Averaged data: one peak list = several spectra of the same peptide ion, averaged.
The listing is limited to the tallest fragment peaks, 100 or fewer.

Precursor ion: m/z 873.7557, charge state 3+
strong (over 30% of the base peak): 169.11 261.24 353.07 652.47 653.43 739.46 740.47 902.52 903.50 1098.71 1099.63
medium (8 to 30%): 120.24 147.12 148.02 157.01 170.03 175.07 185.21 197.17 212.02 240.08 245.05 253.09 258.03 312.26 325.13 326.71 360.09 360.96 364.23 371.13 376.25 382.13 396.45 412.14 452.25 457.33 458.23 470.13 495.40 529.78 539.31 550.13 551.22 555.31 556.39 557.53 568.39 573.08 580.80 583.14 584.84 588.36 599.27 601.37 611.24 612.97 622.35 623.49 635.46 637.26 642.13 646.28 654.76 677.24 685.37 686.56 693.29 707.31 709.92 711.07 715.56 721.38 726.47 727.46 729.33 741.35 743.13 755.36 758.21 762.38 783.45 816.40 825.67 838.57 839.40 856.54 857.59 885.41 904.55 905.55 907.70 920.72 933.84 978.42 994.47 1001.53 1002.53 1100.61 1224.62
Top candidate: GGPSTPM[Oxidation]LVSS[Phospho]PSLNPVYSPPPSVR, probability 35% or GGPST[Phospho]PM[Oxidation]LVSSPSLNPVYSPPPSVR, probability 25% or GGPSTPM[Oxidation]LVS[Phospho]SPSLNPVYSPPPSVR, probability 20% or GGPS[Phospho]TPM[Oxidation]LVSSPSLNPVYSPPPSVR, probability 15%
Positional isomers that this scan does not fully resolve.
Annotation (first sequence):
  175.07 y1
  212.02 b3
  555.31 y5 or b12-H3PO4++
  652.47 y6
  653.43 y6 iso1
  739.46 y7
  755.36 y14++
  856.54 b9
  902.52 y8
  903.50 y8 iso1
  1001.53 y9
  1002.53 y9 iso1
  1098.71 y10
  1099.63 y10 iso1

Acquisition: organism=Zea mays. Fragmentation: HCD. The fragment scans are low resolution (about ±0.5 m/z).